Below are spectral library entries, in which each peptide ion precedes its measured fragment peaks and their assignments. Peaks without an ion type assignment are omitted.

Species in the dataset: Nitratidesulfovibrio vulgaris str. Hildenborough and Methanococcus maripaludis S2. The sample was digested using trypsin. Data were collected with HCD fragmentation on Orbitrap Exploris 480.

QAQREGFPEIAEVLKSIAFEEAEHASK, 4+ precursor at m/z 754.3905
102.055 : 16 immonium E
110.072 : 30 immonium H
120.081 : 80 immonium F
129.103 : 83 y1-H2O
147.114 : 17 y1
173.129 : 17 int SI-CO
201.124 : 32 int SI
227.103 : 38 int PE
442.243 : 23 y4
513.245 : 42 b9-H2O²⁺
522.252 : 38 b9²⁺
642.318 : 30 y6
670.326 : 26 b6
678.835 : 17 b12²⁺
723.868 : 19 y13²⁺
733.385 : 33 y20³⁺
749.884 : 31 precursor-H2O⁴⁺
750.135 : 68 precursor-NH3⁴⁺
750.384 : 51 precursor-NH3⁴⁺ 13C
771.366 : 35 y7
780.411 : 23 y14²⁺
800.369 : 58 b7-NH3
817.395 : 100 b7
894.465 : 32 y16²⁺
900.413 : 34 y8
929.983 : 73 y17²⁺
986.528 : 36 y18²⁺
1026.469 : 17 b9-NH3
1043.503 : 33 b9
1047.475 : 34 y9
1099.576 : 31 y20²⁺
1118.519 : 31 y10
1318.634 : 33 y12
P(correct): 0.99

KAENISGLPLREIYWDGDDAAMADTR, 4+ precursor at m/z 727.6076
104.053 : 18 immonium M
136.076 : 16 immonium Y
159.092 : 22 immonium W
173.056 : 8 int DG
175.091 : 7 int AM-CO
175.120 : 10 y1
203.086 : 5 int AM
276.168 : 77 y2
288.084 : 17 int DGD
297.141 : 9 y5²⁺
302.116 : 5 int WD
329.184 : 4 b3
391.196 : 19 y3
403.111 : 14 int DGDD
462.233 : 67 y4
556.312 : 8 b5
593.274 : 100 y5
654.872 : 13 b12²⁺
664.311 : 92 y6
700.366 : 22 b7
711.413 : 43 b13²⁺
735.350 : 26 y7
772.442 : 7 int PLREIY
792.945 : 61 b14²⁺
813.450 : 19 b8
850.376 : 17 y8
885.986 : 27 b15²⁺
943.499 : 31 b16²⁺
972.004 : 5 b17²⁺
1022.428 : 10 y10
1087.044 : 50 b19²⁺
1113.557 : 5 b20-H2O²⁺
1122.563 : 14 b20²⁺
1137.447 : 5 y11
1149.074 : 5 b21-H2O²⁺
1158.080 : 12 b21²⁺
P(correct): 0.99

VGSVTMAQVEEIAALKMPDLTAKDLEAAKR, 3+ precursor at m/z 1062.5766
129.103 : 33 a2
157.097 : 13 b2
175.120 : 32 y1
226.119 : 30 b3-H2O
244.131 : 33 b3
325.189 : 27 b4-H2O
426.237 : 24 b5-H2O
444.250 : 17 b5
557.277 : 24 b6-H2O
608.359 : 12 y11²⁺
628.311 : 18 b7-H2O
646.327 : 13 b7
687.424 : 23 y6
714.401 : 32 y13²⁺
756.373 : 14 b8-H2O
774.382 : 17 b8
779.920 : 23 y14²⁺
802.445 : 16 y7
843.968 : 21 y15²⁺
855.443 : 12 b9-H2O
873.462 : 26 b9
900.523 : 15 y16²⁺
936.025 : 21 y17²⁺
971.546 : 38 y18²⁺
1028.088 : 20 y19²⁺
1056.564 : 14 precursor-H2O³⁺
1092.619 : 23 y20²⁺
1157.135 : 72 y21²⁺
1206.669 : 56 y22²⁺
1215.715 : 16 y11
1262.200 : 34 y23-NH3²⁺
1270.714 : 68 y23²⁺
1306.234 : 100 y24²⁺
1371.756 : 68 y25²⁺
1413.763 : 13 y26-NH3²⁺
1422.282 : 77 y26²⁺
1427.793 : 65 y13
1558.838 : 25 y14
P(correct): 0.99

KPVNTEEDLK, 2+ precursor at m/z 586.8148
101.108 : 10 a1
129.103 : 78 y1-H2O
130.087 : 26 y1-NH3
147.113 : 67 y1
169.135 : 12 int PV-CO
197.130 : 9 int PV
226.156 : 11 b2
242.187 : 5 y2-H2O
260.198 : 83 y2
307.215 : 8 b3-H2O
325.226 : 10 b3
375.227 : 7 y3
422.243 : 5 b4-NH3
504.267 : 6 y4
522.767 : 39 y9²⁺
577.810 : 36 precursor-H2O²⁺
578.304 : 54 precursor-NH3²⁺
669.360 : 7 b6
734.362 : 10 y6
798.404 : 4 b7
848.405 : 38 y7
895.414 : 14 b8-H2O
896.399 : 18 b8-NH3
913.431 : 96 b8
947.475 : 35 y8
998.526 : 6 a9
1009.491 : 6 b9-NH3
1026.516 : 31 b9
1044.525 : 100 y9
P(correct): 0.99

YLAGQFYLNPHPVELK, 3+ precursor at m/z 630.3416
101.071 : 14 immonium Q
110.072 : 10 immonium H
120.081 : 8 immonium F
129.066 : 7 int AG
129.103 : 15 y1-H2O
130.087 : 6 y1-NH3
136.076 : 100 immonium Y
147.113 : 15 y1
186.088 : 12 int GQ
249.161 : 96 a2
257.126 : 20 int AGQ
260.198 : 12 y2
277.156 : 40 b2
283.145 : 9 int FY-CO
311.139 : 9 int FY
326.170 : 6 int PVE
333.156 : 8 int GQF
348.194 : 7 b3
389.240 : 5 y3
404.194 : 9 int AGQF
585.364 : 45 y5
605.339 : 6 y10²⁺
673.369 : 5 int PHPVEL
678.872 : 8 y11²⁺
722.426 : 14 y6
734.393 : 6 y12-NH3²⁺
771.416 : 7 y13²⁺
806.933 : 11 y14²⁺
819.479 : 50 y7
933.520 : 24 y8
1046.605 : 31 y9
1209.669 : 25 y10
1356.740 : 13 y11
P(correct): 0.99